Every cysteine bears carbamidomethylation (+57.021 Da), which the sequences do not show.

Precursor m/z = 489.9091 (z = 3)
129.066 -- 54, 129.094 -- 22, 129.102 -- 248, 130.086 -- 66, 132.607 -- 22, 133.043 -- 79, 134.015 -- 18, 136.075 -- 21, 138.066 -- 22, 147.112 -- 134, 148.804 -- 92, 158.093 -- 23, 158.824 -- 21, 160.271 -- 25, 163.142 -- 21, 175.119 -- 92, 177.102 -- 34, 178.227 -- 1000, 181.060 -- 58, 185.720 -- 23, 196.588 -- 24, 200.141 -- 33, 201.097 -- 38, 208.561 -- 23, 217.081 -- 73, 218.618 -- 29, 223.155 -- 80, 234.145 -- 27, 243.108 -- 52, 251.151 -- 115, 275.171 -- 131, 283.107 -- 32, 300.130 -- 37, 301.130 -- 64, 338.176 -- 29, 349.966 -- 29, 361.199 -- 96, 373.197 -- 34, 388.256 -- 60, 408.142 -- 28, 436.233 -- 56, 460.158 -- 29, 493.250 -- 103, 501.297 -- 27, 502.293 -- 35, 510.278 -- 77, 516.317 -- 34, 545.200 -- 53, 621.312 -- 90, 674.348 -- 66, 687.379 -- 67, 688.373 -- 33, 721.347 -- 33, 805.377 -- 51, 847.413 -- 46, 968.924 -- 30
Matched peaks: 129.102 (y1-H2O), 130.086 (y1-NH3), 133.043 (immonium C(cam)), 147.112 (y1), 200.141 (y2-H2O), 218.618 (b4++), 223.155 (a2), 243.108 (int(QGG)), 251.151 (b2), 275.171 (y3), 300.130 (int(GNQ)), 361.199 (b3-H2O), 388.256 (y4), 436.233 (b4), 493.250 (b5), 516.317 (y5), 621.312 (b6), 687.379 (y7), 847.413 (y8)
Top hit: HIQGGQCGNQIGAK
Certainty: very high
Calculated monoisotopic mass: 1466.7048 Da | Mass error: +0.4 ppm | Cleavages seen: 9 of 13 | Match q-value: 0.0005 | Peptide ends: one end was not made by the enzyme | Order not fixed by the main ion series: H1-I2, Q3-G4, G8-N9, G12-A13

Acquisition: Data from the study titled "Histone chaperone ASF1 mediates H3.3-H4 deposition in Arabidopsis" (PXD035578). Biological source: Arabidopsis thaliana. Conditions of this sample: strain: Col-0; method: IP-MS, 140 min gradient, Orbitrap. Protein cleavage by trypsin. The technique used to fragment the peptides was HCD.